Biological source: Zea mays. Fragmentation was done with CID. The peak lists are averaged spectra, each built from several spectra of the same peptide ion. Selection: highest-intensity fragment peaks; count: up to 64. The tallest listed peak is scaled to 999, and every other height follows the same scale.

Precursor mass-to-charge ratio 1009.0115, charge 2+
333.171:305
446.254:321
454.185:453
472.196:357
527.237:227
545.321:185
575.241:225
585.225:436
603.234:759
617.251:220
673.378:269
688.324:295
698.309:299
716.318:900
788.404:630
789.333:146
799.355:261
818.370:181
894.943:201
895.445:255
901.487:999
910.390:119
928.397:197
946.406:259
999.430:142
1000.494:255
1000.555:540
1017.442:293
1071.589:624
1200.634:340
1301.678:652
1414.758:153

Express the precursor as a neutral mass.
Take the m/z, subtract 1.00728, multiply what remains by 2, and you get 2016.008 Da.

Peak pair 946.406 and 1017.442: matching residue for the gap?
Gap 71.036: alanine (A), residue mass 71.037.

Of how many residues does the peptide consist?
19 residues in total.

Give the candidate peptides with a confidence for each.
EVAGDMITEAVLDQVLGEK, probability 0.99

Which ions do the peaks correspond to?
333.171,y3
446.254,y4
454.185,b5-H2O
472.196,b5
545.321,y5
575.241,a6
585.225,b6-H2O
603.234,b6
673.378,y6
688.324,a7
698.309,b7-H2O
716.318,b7
788.404,y7
799.355,b8-H2O
894.943,y17^2
895.445,y17^2 iso1
901.487,y8
928.397,b9-H2O
946.406,b9
999.430,b10-H2O
1000.555,y9
1017.442,b10
1071.589,y10
1200.634,y11
1301.678,y12
1414.758,y13

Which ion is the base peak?
At m/z 901.487 the ion is y8, which denotes the last 8 residues (LDQVLGEK), charge 1+.

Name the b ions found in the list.
b5, b6, b7, b9 and b10.

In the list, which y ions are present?
y3, y4, y5, y6, y7, y8, y9, y10, y11, y12, y13 and y17.

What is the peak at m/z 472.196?
The ion b5 gives the peak at m/z 472.196; it corresponds to the first 5 residues (EVAGD), charge 1+.